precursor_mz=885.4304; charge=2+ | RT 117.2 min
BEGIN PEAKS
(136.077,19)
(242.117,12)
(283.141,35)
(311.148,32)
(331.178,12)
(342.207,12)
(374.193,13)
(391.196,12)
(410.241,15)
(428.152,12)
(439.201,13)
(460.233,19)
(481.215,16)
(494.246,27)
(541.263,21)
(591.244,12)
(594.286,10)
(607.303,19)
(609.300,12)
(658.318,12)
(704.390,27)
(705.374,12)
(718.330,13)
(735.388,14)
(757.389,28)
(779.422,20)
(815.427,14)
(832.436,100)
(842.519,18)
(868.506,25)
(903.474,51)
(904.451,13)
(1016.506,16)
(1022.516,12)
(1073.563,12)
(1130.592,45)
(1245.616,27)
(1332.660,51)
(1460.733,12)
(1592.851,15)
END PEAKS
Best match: YFQSNGGLAPGAIMSTR
P(correct): 90%
Could also be: none
Calculated monoisotopic mass: 1768.8567 Da; Precursor error: -5.9 ppm; Bond coverage: 7 of 16; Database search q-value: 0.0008; Neutral mass: 1768.846 Da
Ions assigned:
imm. Y 136.077
a2 283.141
b3 439.201
y4 494.246
y7 735.388
y8 832.436
y9 903.474
y11 1073.563
y12 1130.592

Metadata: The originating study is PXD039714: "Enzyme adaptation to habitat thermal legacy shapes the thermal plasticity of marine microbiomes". Recorded for this sample: organism: marine sediment microbial community; material: marine sediment proteome. Protease for the digest: trypsin. What were the spectra measured on? TripleTOF 5600.